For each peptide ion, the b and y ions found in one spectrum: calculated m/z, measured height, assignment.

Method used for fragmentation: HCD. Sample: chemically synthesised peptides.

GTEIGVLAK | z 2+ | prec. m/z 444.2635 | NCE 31
```
147.1128, 300 = y1
159.0764, 535 = b2
218.1499, 313 = y2
244.1656, 10 = y5²⁺
288.1190, 190 = b3
300.7076, 9 = y6²⁺
331.2340, 369 = y3
415.7527, 32 = y8²⁺
430.3024, 96 = y4
458.2245, 4 = b5
487.3239, 999 = y5
557.2930, 16 = b6
600.4079, 626 = y6
670.3770, 5 = b7
729.4505, 531 = y7
741.4141, 7 = b8
830.4982, 9 = y8
```

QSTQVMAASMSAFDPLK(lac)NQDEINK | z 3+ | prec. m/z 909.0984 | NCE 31
```
131.0815, 63 = y2²⁺
147.1128, 322 = y1
216.0979, 107 = b2
261.1557, 761 = y2
317.1456, 115 = b3
374.2398, 303 = y3
445.2041, 122 = b4
503.2824, 207 = y4
530.7671, 18 = y8²⁺
544.2725, 262 = b5
587.3091, 78 = y9²⁺
618.3093, 456 = y5
635.8355, 645 = y10²⁺
675.3130, 176 = b6
693.3490, 121 = y11²⁺
746.3679, 302 = y6
802.4017, 22 = y13²⁺
817.3873, 200 = b8
860.4108, 575 = y7
904.4193, 214 = b9
911.4380, 30 = y15²⁺
990.4637, 14 = b18²⁺
1035.4598, 9 = b10
1060.5270, 295 = y8
1122.4918, 48 = b11
1173.6110, 165 = y9
1176.5277, 66 = b21²⁺
1193.5289, 23 = b12
1270.6637, 999 = y10
1290.0913, 14 = b23²⁺
1340.5973, 45 = b13
1385.6907, 318 = y11
1455.6243, 73 = b14
1532.7592, 188 = y12
1552.6770, 19 = b15
1603.7963, 41 = y13
1690.8282, 19 = y14
1908.9008, 8 = y16
```

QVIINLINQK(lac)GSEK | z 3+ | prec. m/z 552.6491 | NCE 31
```
147.1128, 562 = y1
228.1343, 441 = b2
276.1554, 141 = y2
341.2183, 519 = b3
363.1874, 86 = y3
420.2089, 447 = y4
431.7169, 134 = y7²⁺
454.3024, 50 = b4
568.3453, 709 = b5
620.3250, 309 = y5
647.3799, 49 = b11²⁺
658.3644, 18 = y11²⁺
681.4294, 260 = b6
748.3835, 188 = y6
764.4407, 38 = y13²⁺
862.4265, 999 = y7
```

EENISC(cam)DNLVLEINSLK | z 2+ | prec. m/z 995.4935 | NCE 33
```
147.1128, 294 = y1
259.0925, 499 = b2
260.1969, 162 = y2
347.2289, 276 = y3
373.1354, 964 = b3
461.2718, 751 = y4
486.2195, 101 = b4
574.3559, 764 = y5
703.3985, 745 = y6
816.4825, 912 = y7
915.5510, 742 = y8
1028.6350, 170 = y9
1142.6780, 322 = y10
1257.7048, 214 = y11
1417.7356, 381 = y12
1504.7676, 999 = y13
```

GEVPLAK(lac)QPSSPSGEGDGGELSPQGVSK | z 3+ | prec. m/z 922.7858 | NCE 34
```
147.1128, 301 = y1
187.0713, 250 = b2
234.1448, 506 = y2
390.2347, 338 = y4
615.3461, 999 = y6
702.3781, 537 = y7
767.4298, 139 = b7
800.8761, 215 = y17²⁺
815.4622, 382 = y8
895.4883, 251 = b8
1001.5262, 210 = y10
1058.5476, 319 = y11
1416.6602, 165 = y15
```

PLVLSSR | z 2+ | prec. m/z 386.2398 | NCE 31
```
175.1190, 166 = y1
211.1441, 559 = b2
262.1510, 22 = y2
310.2125, 70 = b3
337.7134, 11 = y6²⁺
349.1830, 109 = y3
423.2966, 14 = b4
462.2671, 450 = y4
561.3355, 999 = y5
597.3607, 6 = b6
674.4196, 536 = y6
```

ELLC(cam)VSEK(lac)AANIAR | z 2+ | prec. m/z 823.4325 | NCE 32
```
175.1190, 109 = y1
243.1339, 426 = b2
246.1561, 112 = y2
356.2180, 130 = b3
359.2401, 78 = y3
473.2831, 154 = y4
544.3202, 173 = y5
615.3573, 270 = y6
815.4734, 223 = y7
831.3917, 3 = b7
944.5160, 142 = y8
1031.5480, 999 = y9
1130.6165, 373 = y10
1173.5820, 6 = b10
1287.6249, 2 = b11
```

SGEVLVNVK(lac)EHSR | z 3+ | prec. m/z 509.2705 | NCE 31
```
145.0608, 745 = b2
175.1190, 124 = y1
200.1086, 17 = y3²⁺
262.1510, 198 = y2
264.6299, 4 = y4²⁺
274.1034, 999 = b3
364.6879, 130 = y5²⁺
373.1718, 177 = b4
399.2099, 233 = y3
414.2221, 224 = y6²⁺
471.2436, 597 = y7²⁺
486.2558, 66 = b5
499.7795, 47 = b9²⁺
520.7778, 620 = y8²⁺
528.2525, 319 = y4
577.3198, 608 = y9²⁺
585.3243, 10 = b6
626.8541, 225 = y10²⁺
691.3754, 102 = y11²⁺
699.3672, 19 = b7
719.8860, 45 = y12²⁺
728.3686, 605 = y5
827.4370, 298 = y6
941.4799, 560 = y7
1040.5483, 153 = y8
1153.6324, 38 = y9
```

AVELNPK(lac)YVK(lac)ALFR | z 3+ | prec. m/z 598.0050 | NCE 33
```
171.1128, 353 = b2
175.1190, 209 = y1
300.1554, 281 = b3
322.1874, 166 = y2
353.7159, 66 = y5²⁺
403.2502, 35 = y6²⁺
413.2395, 67 = b4
435.2714, 175 = y3
506.3085, 527 = y4
527.2824, 189 = b5
584.8398, 16 = y8²⁺
624.3351, 38 = b6
633.3663, 430 = y9²⁺
690.3877, 21 = y10²⁺
706.4246, 744 = y5
805.4930, 531 = y6
824.4512, 73 = b7
968.5564, 999 = y7
987.5146, 48 = b8
1086.5830, 35 = b9
1168.6725, 103 = y8
1265.7252, 218 = y9
1379.7682, 31 = y10
```

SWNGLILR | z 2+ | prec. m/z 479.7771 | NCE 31
```
175.1190, 270 = y1
274.1186, 402 = b2
288.2030, 82 = y2
388.1616, 5 = b3
401.2871, 136 = y3
445.1830, 31 = b4
514.3712, 77 = y4
558.2671, 12 = b5
571.3926, 383 = y5
685.4355, 999 = y6
```

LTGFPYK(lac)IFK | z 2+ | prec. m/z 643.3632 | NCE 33
```
147.1128, 123 = y1
215.1390, 370 = b2
272.1605, 99 = b3
294.1812, 97 = y2
407.2653, 97 = y3
434.2524, 284 = y6²⁺
507.7866, 50 = y7²⁺
607.3813, 120 = y4
770.4447, 133 = y5
867.4974, 999 = y6
1014.5659, 90 = y7
1071.5874, 380 = y8
1172.6350, 152 = y9
```

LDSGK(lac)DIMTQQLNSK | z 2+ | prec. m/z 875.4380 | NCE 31
```
147.1128, 999 = y1
229.1183, 396 = b2
234.1448, 474 = y2
348.1878, 483 = y3
373.1718, 207 = b4
461.2718, 247 = y4
475.2422, 63 = y8²⁺
573.2878, 310 = b5
581.2764, 187 = b10²⁺
589.2977, 126 = y10²⁺
688.3148, 738 = b6
717.3890, 61 = y6
758.8692, 180 = b13²⁺
761.3825, 29 = y13²⁺
801.3989, 384 = b7
818.4366, 278 = y7
932.4393, 276 = b8
949.4772, 785 = y8
1062.5612, 170 = y9
1177.5881, 194 = y10
```

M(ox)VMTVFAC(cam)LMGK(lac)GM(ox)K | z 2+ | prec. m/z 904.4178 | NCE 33
```
147.1128, 225 = y1
247.1111, 999 = b2
351.1697, 365 = y3
378.1516, 801 = b3
479.1992, 227 = b4
551.2858, 80 = y4
608.3073, 534 = y5
739.3477, 269 = y6
852.4318, 151 = y7
1069.4879, 333 = b9
```

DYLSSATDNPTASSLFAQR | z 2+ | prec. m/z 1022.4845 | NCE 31
```
175.1190, 184 = y1
279.0975, 626 = b2
303.1775, 162 = y2
374.2146, 367 = y3
392.1816, 312 = b3
479.2137, 138 = b4
521.2831, 263 = y4
539.2880, 72 = y10²⁺
566.2457, 23 = b5
596.3094, 14 = y11²⁺
634.3671, 115 = y5
637.2828, 89 = b6
653.8229, 2 = y12²⁺
704.3468, 46 = y13²⁺
721.3992, 191 = y6
738.3304, 59 = b7
739.8654, 8 = y14²⁺
783.3813, 3 = y15²⁺
808.4312, 433 = y7
826.8973, 9 = y16²⁺
853.3574, 30 = b8
879.4683, 205 = y8
883.4394, 8 = y17²⁺
967.4003, 41 = b9
980.5160, 117 = y9
1064.4531, 5 = b10
1077.5687, 999 = y10
1165.5007, 9 = b11
1191.6117, 292 = y11
1236.5378, 8 = b12
1306.6385, 238 = y12
1323.5699, 2 = b13
1407.6863, 294 = y13
1410.6019, 1 = b14
1478.7234, 141 = y14
1523.6860, 1 = b15
1565.7554, 111 = y15
1652.7875, 96 = y16
1670.7544, 4 = b16
1765.8715, 5 = y17
```